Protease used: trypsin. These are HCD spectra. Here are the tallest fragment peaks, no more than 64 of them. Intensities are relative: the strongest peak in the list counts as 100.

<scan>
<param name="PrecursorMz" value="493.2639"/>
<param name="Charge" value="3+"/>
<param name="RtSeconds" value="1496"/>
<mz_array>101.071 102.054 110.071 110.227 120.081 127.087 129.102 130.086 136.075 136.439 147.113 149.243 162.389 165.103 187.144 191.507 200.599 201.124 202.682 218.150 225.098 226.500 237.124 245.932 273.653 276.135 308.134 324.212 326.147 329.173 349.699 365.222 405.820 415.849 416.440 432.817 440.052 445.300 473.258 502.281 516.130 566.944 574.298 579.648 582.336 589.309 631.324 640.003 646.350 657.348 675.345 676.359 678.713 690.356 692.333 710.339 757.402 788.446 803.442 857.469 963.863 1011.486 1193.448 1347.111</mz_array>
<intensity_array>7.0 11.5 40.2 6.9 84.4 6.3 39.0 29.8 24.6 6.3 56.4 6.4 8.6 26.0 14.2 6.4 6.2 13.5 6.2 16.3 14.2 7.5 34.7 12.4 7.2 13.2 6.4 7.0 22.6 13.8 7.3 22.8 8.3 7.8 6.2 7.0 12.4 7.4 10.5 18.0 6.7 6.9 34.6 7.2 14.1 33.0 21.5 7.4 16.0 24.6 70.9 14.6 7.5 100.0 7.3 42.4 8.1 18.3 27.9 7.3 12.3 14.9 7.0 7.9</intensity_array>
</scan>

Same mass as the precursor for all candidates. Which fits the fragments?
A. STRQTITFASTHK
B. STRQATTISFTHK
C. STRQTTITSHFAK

Option: C; peptide: STRQTTITSHFAK. Ion matches (b and y): 4 for A, 2 for B and 10 for C.

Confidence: 99%
Explained peaks:
y1	147.113
y2	218.150
y3	365.222
y4	502.281
y5	589.309
y6	690.356
y7	803.442
b4++	237.124
b5	574.298
b6	675.345
y1-H2O	129.102
y1-NH3	130.086
y2-NH3	201.124
b6-H2O++	329.173
int SH	225.098
int TSH-H2O	308.134
int TSH	326.147
Q immonium	101.071
H immonium	110.071
F immonium	120.081